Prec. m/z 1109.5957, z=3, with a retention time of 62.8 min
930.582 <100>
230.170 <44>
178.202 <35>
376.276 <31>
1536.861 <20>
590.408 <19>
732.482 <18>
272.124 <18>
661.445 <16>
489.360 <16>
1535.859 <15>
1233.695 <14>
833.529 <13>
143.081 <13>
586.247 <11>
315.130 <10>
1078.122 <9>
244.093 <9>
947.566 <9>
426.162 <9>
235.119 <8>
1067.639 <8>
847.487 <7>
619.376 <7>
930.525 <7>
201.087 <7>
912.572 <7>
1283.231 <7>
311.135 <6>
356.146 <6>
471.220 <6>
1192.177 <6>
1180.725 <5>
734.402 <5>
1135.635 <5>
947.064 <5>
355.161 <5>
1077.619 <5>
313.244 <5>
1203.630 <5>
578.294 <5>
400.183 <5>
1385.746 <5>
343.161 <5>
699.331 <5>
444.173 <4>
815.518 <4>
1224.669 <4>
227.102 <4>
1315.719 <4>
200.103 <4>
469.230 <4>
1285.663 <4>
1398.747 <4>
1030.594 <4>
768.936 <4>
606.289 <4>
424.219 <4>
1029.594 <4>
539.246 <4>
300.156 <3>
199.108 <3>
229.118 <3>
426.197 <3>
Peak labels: y1 +K[+229.1629] at 376.276, y2 +L at 489.360, y3 +T at 590.408, y4 +A at 661.445, y5 +A at 732.482, y6 +T at 833.529, y7 +P at 930.582, y8 +H at 1067.639, y9 +L at 1180.725, y12 +PEE at 1535.859, y13++ +K[+229.1629] at 947.064, y15++ +NF at 1077.619, b2 +AA at 143.081, b3 +E at 272.124, b4 +A at 343.161, b5 +G at 400.183, b6 +A at 471.220, b7 +D at 586.247, b8 +L at 699.331, y6-H2O at 815.518, y7-H2O at 912.572, int PT at 199.108, int AGA at 200.103, int AE at 201.087, int PE at 227.102, int DL at 229.118, int HP at 235.119, int GAD at 244.093, int ADL at 300.156, int AGAD at 315.130, int PEE at 356.146, int PEEL at 469.230, int PEELH at 606.289, int NFK[+229.1629] at 619.376, int DNFK[+229.1629] at 734.402, intact tag at 230.170, y13++ isotope at 947.566, y15++ isotope at 1078.122, y12 isotope at 1536.861
Plausible peptides:
* AAEAGADLVM[+15.9949]LDNFK[+229.1629]PEELHPTAATLK[+229.1629] 0.99
Mods: oxidation on M10, a TMT 6/10/11-plex tag on K15 and a TMT 6/10/11-plex tag on K27 | Elemental formula: C142[13C]8H242N34[15N]2O46S | Calculated mass: 3325.7634 Da | Mass error: +0.6 ppm | Intensity explained: 75% | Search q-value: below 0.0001 | Observed mass: 3325.765 Da | Residues whose order the peaks leave open: V9-D12, N13-F14, P16-E18

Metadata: The sample originates from Mus musculus. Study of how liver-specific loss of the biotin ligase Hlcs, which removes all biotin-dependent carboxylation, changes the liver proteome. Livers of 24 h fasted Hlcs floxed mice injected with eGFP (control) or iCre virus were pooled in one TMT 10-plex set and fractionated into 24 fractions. Experimental condition: run type: fraction series; material: liver; genotype: Hlcs floxed; time: 24 h fasted; tmt mix: eGFP-injected control and iCre-injected Hlcs liver knockout; fraction: 13. The peptides come from proteins digested with trypsin. MS instrument: Orbitrap Fusion Lumos | fragmentation: HCD.